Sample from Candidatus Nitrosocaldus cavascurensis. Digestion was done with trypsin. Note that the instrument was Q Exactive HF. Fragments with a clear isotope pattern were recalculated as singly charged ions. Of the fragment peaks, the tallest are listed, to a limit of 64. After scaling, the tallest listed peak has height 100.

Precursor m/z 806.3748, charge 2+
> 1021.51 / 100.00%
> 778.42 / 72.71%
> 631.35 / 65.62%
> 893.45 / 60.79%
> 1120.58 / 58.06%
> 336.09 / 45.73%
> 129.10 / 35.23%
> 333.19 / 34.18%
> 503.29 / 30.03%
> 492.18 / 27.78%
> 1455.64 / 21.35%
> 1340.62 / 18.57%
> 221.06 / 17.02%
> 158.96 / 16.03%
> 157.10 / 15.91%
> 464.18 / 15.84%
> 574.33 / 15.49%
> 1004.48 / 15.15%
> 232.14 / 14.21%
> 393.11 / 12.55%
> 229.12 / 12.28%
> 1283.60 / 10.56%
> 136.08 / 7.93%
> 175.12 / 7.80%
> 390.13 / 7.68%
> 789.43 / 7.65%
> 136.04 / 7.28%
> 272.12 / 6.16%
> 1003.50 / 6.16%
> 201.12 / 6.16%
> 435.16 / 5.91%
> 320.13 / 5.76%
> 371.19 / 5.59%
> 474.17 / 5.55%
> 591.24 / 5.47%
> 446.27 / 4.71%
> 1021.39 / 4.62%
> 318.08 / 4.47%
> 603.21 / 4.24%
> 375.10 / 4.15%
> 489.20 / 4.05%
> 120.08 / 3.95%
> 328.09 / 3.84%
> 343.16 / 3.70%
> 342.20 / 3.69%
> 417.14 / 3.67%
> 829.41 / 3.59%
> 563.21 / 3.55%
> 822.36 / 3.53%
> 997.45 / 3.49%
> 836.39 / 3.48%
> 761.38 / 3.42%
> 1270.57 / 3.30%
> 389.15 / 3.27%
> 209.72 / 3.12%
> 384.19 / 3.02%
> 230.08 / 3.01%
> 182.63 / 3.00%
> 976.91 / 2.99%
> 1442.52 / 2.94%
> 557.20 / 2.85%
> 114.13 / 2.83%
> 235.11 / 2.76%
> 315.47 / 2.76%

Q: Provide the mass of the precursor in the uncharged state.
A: Multiplying (m/z − 1.00728) by 2 gives a neutral mass of 1610.735 Da.

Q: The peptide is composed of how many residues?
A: Length: 16 residues.

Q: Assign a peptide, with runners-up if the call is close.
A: GVDGM(+31.99)VQDFGAGITGR (highly likely, 90%)

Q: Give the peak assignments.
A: 1021.51: y10 | 778.42: y8 | 631.35: y7 | 893.45: y9 | 1120.58: y11 | 336.09: int. DGM(+31.99) | 129.10: a2 | 333.19: y3 | 503.29: y5 | 492.18: b5 | 1455.64: y14 | 1340.62: y13 | 221.06: int. GM(+31.99) | 157.10: b2 | 464.18: a5 | 574.33: y6 | 1004.48: y10-NH3 | 232.14: y2 | 1283.60: y12 | 175.12: y1 | 272.12: b3 | 1003.50: y10-H2O | 435.16: int. VDGM(+31.99) | 320.13: int. GM(+31.99)V | 474.17: b5-H2O | 591.24: b6 | 446.27: y4 | 1021.39: b10-NH3 | 120.08: imm F | 343.16: int. VQD

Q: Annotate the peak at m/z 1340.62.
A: The peak at m/z 1340.62 belongs to y13, i.e. the last 13 residues (GMVQDFGAGITGR), charge 1+.

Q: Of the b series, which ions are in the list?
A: b2, b3, b5 and b6.

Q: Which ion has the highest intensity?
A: m/z 1021.51 is labelled y10, which refers to the last 10 residues (QDFGAGITGR), charge 1+.